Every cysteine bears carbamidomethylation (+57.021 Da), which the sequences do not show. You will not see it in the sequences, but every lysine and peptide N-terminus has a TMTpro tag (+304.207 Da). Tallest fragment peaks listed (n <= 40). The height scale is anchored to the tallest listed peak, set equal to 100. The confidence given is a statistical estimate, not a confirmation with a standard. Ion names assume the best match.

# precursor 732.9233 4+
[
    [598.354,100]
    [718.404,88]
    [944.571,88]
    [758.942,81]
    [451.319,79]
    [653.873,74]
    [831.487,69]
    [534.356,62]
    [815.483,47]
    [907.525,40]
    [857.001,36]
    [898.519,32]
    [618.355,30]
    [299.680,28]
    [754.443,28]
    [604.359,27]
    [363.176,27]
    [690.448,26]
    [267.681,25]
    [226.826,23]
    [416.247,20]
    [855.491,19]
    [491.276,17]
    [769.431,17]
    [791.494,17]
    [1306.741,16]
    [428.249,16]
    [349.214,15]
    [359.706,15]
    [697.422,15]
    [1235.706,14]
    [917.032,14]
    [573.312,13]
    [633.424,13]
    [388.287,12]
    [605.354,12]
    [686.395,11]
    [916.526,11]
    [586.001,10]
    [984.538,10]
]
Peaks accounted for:
ion	m/z
y1 +K	451.319
y2 +M[+15.9949]	598.354
y2^2+	299.680
y3 +V	697.422
y3^2+	349.214
y4 +G	754.443
y5 +T	855.491
y5^2+	428.249
y6 +E	984.538
b2 +GE	491.276
b3 +L	604.359
b4 +N	718.404
b5 +I	831.487
b6 +L	944.571
b9 +PGH	1235.706
b9^2+	618.355
b10 +A	1306.741
b10^2+	653.873
b12^2+ +PL	758.942
b13^2+ +I	815.483
b15^2+ +TT	916.526
y2-CH4SO	534.356
y2-CH4SO^2+	267.681
y3-CH4SO	633.424
y4-CH4SO	690.448
y5-CH4SO	791.494
b14-H2O^2+	857.001
b15-H2O^2+	907.525
internal PGHA	363.176
internal PGHAPL	573.312
b15^2+ isotope	917.032
Possible sequences:
1) GELNILPGHAPLITTLETGVM[+15.9949]K (high)
Modifications: oxidation on M21; Elemental formula: C119[13C]14H224N28[15N]4O38S; Precursor mass error: -0.3 ppm; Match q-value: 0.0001; Observed mass: 2927.664 Da; Residues the ladder does not order: G1-E2, P7-H9, P11-L12

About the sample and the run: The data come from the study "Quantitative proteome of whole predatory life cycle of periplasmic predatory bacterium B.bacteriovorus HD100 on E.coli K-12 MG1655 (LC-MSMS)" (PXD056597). Sample: Bdellovibrio bacteriovorus HD100. Sample details: strain: HD100 and K-12 MG1655; material: cell pellet; genotype: wild type; medium: Ca/HEPES buffer. Digested with trypsin. Data acquired on Orbitrap Fusion Lumos.